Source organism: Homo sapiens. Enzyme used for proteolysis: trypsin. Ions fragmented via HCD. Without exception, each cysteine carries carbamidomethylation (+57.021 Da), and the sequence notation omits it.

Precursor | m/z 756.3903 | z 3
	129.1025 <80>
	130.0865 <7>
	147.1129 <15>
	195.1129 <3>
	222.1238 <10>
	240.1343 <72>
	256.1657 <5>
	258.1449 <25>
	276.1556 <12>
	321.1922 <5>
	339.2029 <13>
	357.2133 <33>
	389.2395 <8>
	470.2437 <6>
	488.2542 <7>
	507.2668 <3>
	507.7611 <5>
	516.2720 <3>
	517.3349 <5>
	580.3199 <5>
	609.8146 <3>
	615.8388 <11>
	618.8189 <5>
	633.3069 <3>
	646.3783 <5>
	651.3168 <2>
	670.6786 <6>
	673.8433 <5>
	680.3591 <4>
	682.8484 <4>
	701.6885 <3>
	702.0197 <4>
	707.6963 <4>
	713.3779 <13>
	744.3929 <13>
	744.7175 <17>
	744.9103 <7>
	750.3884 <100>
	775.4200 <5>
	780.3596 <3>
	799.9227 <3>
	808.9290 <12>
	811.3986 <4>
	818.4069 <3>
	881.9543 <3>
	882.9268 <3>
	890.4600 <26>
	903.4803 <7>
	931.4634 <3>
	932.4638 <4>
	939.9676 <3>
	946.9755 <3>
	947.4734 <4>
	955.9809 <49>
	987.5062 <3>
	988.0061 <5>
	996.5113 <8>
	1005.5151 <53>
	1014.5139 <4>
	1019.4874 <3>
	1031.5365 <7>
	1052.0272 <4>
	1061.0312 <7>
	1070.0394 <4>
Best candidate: EKVMYEKEAKQQEEKIEK 0.99
Modifications: none
Elemental formula: C98H163N25O34S
Organism: Homo sapiens
Observed mass: 2266.149 Da
Stretches of unproven order: none
Annotation: y1-H2O (129.1025); y1-NH3 (130.0865); y1 (147.1129); b2-H2O (240.1343); b2 (258.1449); y2 (276.1556); b3-H2O (339.2029); b3 (357.2133); y3 (389.2395); b4-H2O (470.2437); b4 (488.2542); y8-H2O++ (507.2668); y8-NH3++ (507.7611); y8++ (516.2720); y4 (517.3349); y9++ (580.3199); b10-H2O++ (609.8146); y10++ (615.8388); b10++ (618.8189); b5-H2O (633.3069); y5 (646.3783); b5 (651.3168); y16+++ (670.6786); b11-H2O++ (673.8433); y11++ (680.3591); b11++ (682.8484); y17+++ (713.3779); precursor-H2O+++ (750.3884); y6 (775.4200); b6 (780.3596); y13-H2O++ (799.9227); y13++ (808.9290); b13++ (811.3986); y14-NH3++ (881.9543); y14++ (890.4600); y7 (903.4803); b15++ (939.9676); y15-H2O++ (946.9755); y15-NH3++ (947.4734); y15++ (955.9809); b16-H2O++ (987.5062); b16-H2O++ isotope (988.0061); b16++ (996.5113); y16++ (1005.5151); y8-NH3 (1014.5139); b8-H2O (1019.4874); y8 (1031.5365); b17-H2O++ (1052.0272); b17++ (1061.0312)